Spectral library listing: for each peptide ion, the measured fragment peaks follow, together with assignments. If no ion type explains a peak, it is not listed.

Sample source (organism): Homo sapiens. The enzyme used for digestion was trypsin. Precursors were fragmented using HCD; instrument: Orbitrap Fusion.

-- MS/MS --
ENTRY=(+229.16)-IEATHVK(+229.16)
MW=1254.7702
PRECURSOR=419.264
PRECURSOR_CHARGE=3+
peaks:
230.170 : 800 intact tag
306.705 : 186 y3^2+
315.259 : 110 a1
343.253 : 159 b1
376.275 : 999 y1
391.221 : 79 b5^2+
444.301 : 70 a2
472.296 : 402 b2
475.343 : 921 y2
515.335 : 120 a3
543.331 : 530 b3
612.401 : 118 y3
616.385 : 169 a4
626.368 : 324 b4-H2O
644.379 : 641 b4
Probability correct: 0.99

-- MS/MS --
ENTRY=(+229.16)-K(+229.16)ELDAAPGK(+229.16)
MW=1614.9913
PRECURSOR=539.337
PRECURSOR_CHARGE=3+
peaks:
230.169 : 599 intact tag
265.678 : 144 y3^2+
358.739 : 189 b2^2+
376.275 : 142 y1
433.295 : 286 y2
472.793 : 999 b4^2+
508.313 : 288 b5^2+
530.348 : 643 y3
543.832 : 153 b6^2+
601.382 : 67 y4
672.422 : 166 y5
787.450 : 106 y6
1015.618 : 96 b5
1058.663 : 74 a6
1086.649 : 93 b6
Probability correct: 0.99

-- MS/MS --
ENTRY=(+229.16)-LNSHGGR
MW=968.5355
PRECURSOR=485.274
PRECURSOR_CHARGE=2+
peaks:
158.092 : 214 y1-NH3
175.119 : 759 y1
230.170 : 999 intact tag
289.161 : 129 y3
315.255 : 174 a1
341.197 : 241 b4^2+
343.255 : 201 b1
369.706 : 247 b5^2+
426.218 : 160 y4
457.299 : 268 b2
476.762 : 336 prec-NH3^2+
513.251 : 102 y5
516.328 : 182 a3
544.327 : 432 b3
610.262 : 149 y6-NH3
627.291 : 277 y6
681.378 : 140 b4
Probability correct: 0.99

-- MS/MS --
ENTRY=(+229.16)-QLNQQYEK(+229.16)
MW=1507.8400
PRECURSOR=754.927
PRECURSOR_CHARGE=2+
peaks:
230.170 : 999 intact tag
330.232 : 266 a1
358.228 : 653 b1
376.274 : 396 y1
443.316 : 92 a2
471.313 : 243 b2
505.319 : 172 y2
585.351 : 224 b3
668.383 : 205 y3
685.416 : 82 a4
713.410 : 204 b4
746.414 : 185 prec-NH3^2+
778.424 : 40 y4-H2O
779.415 : 78 y4-NH3
796.441 : 185 y4
824.453 : 45 b5-NH3
841.474 : 229 b5
907.461 : 73 y5-NH3
924.493 : 91 y5
1004.534 : 117 b6
1021.512 : 39 y6-NH3
1038.532 : 161 y6
1133.569 : 126 b7
1151.613 : 237 y7
Probability correct: 0.99

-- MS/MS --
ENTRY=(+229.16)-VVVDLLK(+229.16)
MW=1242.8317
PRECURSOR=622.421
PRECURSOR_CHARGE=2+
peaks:
171.149 : 20 int(VV-CO)
199.143 : 20 int(VV)
230.170 : 999 intact tag
301.243 : 385 a1
314.171 : 57 int(VVD)
328.185 : 23 int(VDL)
329.238 : 608 b1
376.275 : 422 y1
400.315 : 60 a2
427.253 : 26 int(VVDL)
428.306 : 422 b2
489.359 : 218 y2
499.382 : 36 a3
527.374 : 156 b3
602.442 : 373 y3
642.401 : 611 b4
717.469 : 253 y4
727.488 : 34 a5
755.485 : 248 b5
816.538 : 242 y5
840.573 : 17 a6
868.568 : 127 b6
915.606 : 294 y6
Probability correct: 0.99